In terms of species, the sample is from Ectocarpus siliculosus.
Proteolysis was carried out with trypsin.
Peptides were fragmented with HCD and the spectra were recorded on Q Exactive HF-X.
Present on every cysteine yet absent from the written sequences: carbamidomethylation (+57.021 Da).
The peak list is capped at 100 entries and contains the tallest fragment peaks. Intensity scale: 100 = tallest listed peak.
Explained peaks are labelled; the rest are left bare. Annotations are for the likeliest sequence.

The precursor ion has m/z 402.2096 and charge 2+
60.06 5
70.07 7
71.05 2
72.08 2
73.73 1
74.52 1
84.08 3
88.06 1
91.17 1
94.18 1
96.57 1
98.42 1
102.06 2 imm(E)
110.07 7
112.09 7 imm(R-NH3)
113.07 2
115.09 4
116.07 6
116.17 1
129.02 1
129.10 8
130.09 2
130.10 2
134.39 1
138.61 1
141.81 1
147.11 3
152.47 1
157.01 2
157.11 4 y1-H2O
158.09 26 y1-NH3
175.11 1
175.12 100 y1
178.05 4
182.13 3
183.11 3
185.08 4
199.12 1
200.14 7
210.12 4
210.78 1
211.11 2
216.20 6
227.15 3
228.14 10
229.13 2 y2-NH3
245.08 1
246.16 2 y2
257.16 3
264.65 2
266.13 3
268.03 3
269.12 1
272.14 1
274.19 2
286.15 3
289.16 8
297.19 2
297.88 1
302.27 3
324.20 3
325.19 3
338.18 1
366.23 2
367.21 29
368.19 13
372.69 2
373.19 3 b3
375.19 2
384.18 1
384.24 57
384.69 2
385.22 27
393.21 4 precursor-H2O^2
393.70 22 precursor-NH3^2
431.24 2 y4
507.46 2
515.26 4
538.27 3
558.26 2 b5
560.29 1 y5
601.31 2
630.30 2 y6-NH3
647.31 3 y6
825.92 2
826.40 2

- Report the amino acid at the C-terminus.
  Residue: arginine (R).

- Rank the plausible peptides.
  RSEANAR
Conf.: 95%

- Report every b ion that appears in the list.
  b3 and b5.